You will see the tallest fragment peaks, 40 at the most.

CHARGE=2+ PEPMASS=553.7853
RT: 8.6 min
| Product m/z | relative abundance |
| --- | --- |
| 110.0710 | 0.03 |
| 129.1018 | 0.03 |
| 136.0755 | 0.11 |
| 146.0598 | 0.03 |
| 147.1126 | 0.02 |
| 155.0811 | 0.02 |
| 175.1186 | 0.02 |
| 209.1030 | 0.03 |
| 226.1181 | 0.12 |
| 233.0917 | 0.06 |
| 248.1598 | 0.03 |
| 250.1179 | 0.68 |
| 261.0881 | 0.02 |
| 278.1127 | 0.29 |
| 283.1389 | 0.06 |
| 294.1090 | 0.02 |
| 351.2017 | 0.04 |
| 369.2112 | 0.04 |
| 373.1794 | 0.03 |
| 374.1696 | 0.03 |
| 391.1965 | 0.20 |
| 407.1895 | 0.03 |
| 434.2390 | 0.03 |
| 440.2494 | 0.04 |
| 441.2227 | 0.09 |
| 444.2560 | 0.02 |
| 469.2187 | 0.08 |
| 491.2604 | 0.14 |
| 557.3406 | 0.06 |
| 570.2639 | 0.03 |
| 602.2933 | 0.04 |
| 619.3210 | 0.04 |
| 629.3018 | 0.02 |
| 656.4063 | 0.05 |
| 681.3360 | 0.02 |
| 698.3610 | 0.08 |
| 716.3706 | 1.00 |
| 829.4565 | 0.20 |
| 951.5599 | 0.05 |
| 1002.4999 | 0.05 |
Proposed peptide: NYIPQGWTK
Chance of being right: 99%
Formula: C52H75N13O14
Monoisotopic mass: 1105.5556 Da
Precursor mass error: +0.4 ppm
Intensity explained: 81%
Cleavages seen: 7 of 8
Neutral mass: 1105.556 Da
Order not shown by the fragments: N1-Y2
Annotation: y1 (147.1126) | y2 (248.1598) | y3 (434.2390) | y4 (491.2604) | y5 (619.3210) | y6 (716.3706) | y7 (829.4565) | b2 (278.1127) | b3 (391.1965) | y1-H2O (129.1018) | y5-NH3 (602.2933) | y6-H2O (698.3610) | b2-NH3 (261.0881) | b3-NH3 (374.1696) | a2 (250.1179) | internal-PQ (226.1181) | internal-PQG (283.1389) | internal-PQGW (469.2187) | internal-PQGWT (570.2639) | imm Y (136.0755)

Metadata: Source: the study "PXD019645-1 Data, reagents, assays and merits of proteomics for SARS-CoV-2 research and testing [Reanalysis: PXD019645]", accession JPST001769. The data also served to build spectral libraries for DIA and PRM assays of SARS-CoV-2 proteins. Proteins were subjected to digestion with trypsin. Spectra were acquired on Orbitrap Fusion Lumos.